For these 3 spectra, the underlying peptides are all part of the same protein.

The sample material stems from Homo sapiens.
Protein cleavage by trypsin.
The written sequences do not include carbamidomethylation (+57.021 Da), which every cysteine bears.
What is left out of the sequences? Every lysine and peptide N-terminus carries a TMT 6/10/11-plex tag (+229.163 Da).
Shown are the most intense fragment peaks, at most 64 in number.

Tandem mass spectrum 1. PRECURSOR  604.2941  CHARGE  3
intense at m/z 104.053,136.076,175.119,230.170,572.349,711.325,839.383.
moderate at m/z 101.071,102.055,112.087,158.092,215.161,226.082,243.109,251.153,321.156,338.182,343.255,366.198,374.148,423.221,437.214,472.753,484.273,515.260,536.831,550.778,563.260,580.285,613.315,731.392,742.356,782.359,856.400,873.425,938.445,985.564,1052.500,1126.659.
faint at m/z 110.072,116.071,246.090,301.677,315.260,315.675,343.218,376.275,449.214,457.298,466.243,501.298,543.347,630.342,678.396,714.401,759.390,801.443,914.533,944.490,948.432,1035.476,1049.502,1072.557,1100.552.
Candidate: RDEENVGAMNQYR (99%)
Assigned peaks:
839.38	y7
175.12	y1
230.17	intact tag
136.08	Imm-Y
711.33	y5
104.05	Imm-M
873.43	b5
613.32	b3-NH3
580.29	y4
742.36	b4-NH3
856.40	b5-NH3
437.21	b5^2
158.09	y1-NH3
782.36	y6
101.07	Imm-Q
515.26	b7^2
484.27	b2-NH3
550.78	b8^2
321.16	y2-NH3
102.06	Imm-E
938.45	y8
251.15	b2^2
374.15	internal MNQ
563.26	y4-NH3
338.18	y2
243.11	internal NQ
731.39	a4
1052.50	y9
112.09	Imm-R-NH3
466.24	y3
501.30	b2
1100.55	b8
1072.56	a8
315.68	b3^2
630.34	b3
759.39	b4
246.09	internal MN
1035.48	y9-NH3
449.21	y3-NH3

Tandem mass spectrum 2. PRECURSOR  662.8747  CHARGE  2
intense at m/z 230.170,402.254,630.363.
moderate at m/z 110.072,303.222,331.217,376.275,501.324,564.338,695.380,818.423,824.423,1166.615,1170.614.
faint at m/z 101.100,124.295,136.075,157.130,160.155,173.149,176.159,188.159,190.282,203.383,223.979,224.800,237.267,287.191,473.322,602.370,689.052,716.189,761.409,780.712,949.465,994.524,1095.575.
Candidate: TAVEMGMK (99%)
Assigned peaks:
230.17	intact tag
630.36	b4
402.25	b2
501.32	b3
376.28	y1
818.42	b6
564.34	y3
695.38	y4
331.22	b1
824.42	y5
303.22	a1
994.52	y7
761.41	b5
949.47	b7
473.32	a3
602.37	a4

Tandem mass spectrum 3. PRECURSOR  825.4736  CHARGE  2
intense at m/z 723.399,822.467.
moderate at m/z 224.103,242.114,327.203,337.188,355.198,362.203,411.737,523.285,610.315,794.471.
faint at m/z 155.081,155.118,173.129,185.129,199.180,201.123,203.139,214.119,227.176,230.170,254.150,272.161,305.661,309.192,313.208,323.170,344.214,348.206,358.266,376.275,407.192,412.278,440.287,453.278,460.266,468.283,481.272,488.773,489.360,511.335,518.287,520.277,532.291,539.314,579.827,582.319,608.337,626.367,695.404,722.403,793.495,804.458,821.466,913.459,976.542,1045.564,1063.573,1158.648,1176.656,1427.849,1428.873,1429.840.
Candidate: NHEIVPGSLIASIA (99%)
Assigned peaks:
822.47	b5
723.40	b4
610.32	b3
224.10	internal PGS-H2O
242.11	internal PGS
355.20	internal PGSL
523.29	b8-H2O^2
794.47	a5
173.13	internal SL-CO
481.27	b2
155.08	internal PG
579.83	b9-H2O^2
532.29	b8^2
254.15	internal VPG
1045.56	b8-H2O
1176.66	b9
1063.57	b8
230.17	intact tag
695.40	a4
201.12	internal SL
468.28	internal PGSLI
344.21	b1
488.77	b7^2
582.32	a3
203.14	y2
1158.65	b9-H2O
453.28	a2
976.54	b7
272.16	y3-H2O
199.18	internal LI-CO
227.18	internal LI
804.46	b5-H2O
185.13	y2-H2O

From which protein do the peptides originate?
Serine/threonine-protein kinase RIO2 (RIOK2, Q9BVS4).

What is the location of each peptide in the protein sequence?
TAVEMGMK (21-28), NHEIVPGSLIASIA (29-42), RDEENVGAMNQYR (466-478).

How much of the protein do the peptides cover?
Covered residues: 35/552 (6%).